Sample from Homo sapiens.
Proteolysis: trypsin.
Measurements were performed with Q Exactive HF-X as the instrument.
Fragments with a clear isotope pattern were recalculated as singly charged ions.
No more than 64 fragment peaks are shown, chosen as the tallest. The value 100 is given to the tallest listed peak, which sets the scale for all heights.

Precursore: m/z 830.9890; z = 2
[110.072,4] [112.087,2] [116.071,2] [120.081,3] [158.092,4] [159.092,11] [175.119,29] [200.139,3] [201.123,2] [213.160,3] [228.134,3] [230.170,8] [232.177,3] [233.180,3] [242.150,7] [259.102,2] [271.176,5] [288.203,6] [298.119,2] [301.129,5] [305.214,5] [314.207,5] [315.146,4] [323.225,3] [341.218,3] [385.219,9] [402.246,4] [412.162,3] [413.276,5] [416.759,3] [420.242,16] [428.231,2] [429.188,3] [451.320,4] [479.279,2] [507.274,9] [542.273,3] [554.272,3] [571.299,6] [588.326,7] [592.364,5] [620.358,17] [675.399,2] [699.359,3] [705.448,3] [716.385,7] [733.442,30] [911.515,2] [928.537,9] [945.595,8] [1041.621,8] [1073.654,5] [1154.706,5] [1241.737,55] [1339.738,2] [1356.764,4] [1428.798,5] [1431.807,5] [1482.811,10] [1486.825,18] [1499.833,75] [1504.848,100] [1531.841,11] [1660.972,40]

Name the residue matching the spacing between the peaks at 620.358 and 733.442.
The spacing of 113.084 matches leucine or isoleucine (L/I), whose residue mass is 113.084.

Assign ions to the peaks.
- 175.119: y1
- 288.203: y2
- 402.246: y3
- 588.326: y4
- 716.385: y5
- 928.537: y7
- 1041.621: y8
- 1154.706: y9
- 1241.737: y10
- 420.242: b1
- 507.274: b2
- 620.358: b3
- 733.442: b4
- 945.595: b6
- 1073.654: b7
- 158.092: y1-NH3
- 271.176: y2-NH3
- 385.219: y3-NH3
- 571.299: y4-NH3
- 699.359: y5-NH3
- 911.515: y7-NH3
- 479.279: a2
- 592.364: a3
- 705.448: a4
- 1660.972: precursor
- 200.139: internal NI-CO
- 201.123: internal SL
- 213.160: internal LV
- 228.134: internal NI
- 242.150: internal IQ
- 301.129: internal WN
- 314.207: internal SLL
- 315.146: internal QW
- 341.218: internal VIQ
- 413.276: internal SLLV
- 428.231: internal IQW
- 429.188: internal QWN
- 542.273: internal IQWN
- 112.087: immonium R-NH3
- 159.092: immonium W
- 305.214: tag ion

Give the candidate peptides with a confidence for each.
(tmtpro)-DSLLVIQWNIR
Posterior probability: 0.99

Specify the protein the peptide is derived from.
Myosin-7 (MYH7, P12883), residues 809 to 819.